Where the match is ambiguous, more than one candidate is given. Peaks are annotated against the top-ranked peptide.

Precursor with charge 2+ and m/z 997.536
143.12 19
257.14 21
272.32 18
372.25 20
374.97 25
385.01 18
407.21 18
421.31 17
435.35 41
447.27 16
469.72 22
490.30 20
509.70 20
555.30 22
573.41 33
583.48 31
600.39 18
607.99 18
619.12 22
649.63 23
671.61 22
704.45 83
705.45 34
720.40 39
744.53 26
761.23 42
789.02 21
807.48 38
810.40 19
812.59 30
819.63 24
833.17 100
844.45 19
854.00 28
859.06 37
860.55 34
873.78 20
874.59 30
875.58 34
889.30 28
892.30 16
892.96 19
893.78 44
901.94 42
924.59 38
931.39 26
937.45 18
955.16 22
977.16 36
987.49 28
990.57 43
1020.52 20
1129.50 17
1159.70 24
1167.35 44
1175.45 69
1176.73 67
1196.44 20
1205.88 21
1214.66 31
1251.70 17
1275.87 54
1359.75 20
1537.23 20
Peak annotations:
833.17 → y15++
704.45 → y6+
990.57 → b9-NH3+
435.35 → y3+
720.40 → b6+
705.45 → y6+ iso1
573.41 → b5+
874.59 → y8+
819.63 → b7+
1159.70 → b11-H2O+
555.30 → b5-H2O+
Rank 1: LSEKDFVTSLGIPTAPYR [0.99]
Formula: C91H144N22O28
Calculated mass: 1993.0520 Da
Explained intensity: 25%
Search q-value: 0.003
Protein match: N5-carboxyaminoimidazole ribonucleotide synthase (purK, A0AAX3WKE8)
Position in protein: 113-130
Protein's organism: Methylorubrum extorquens
Neutral mass: 1993.057 Da

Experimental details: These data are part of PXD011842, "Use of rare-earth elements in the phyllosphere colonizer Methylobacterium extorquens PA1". Biological source: Methylorubrum extorquens PA1. Digestion protease: trypsin. Fragmentation was carried out by HCD, with Orbitrap Fusion as the instrument. Fragment masses are of low resolution, good to about 0.5 m/z.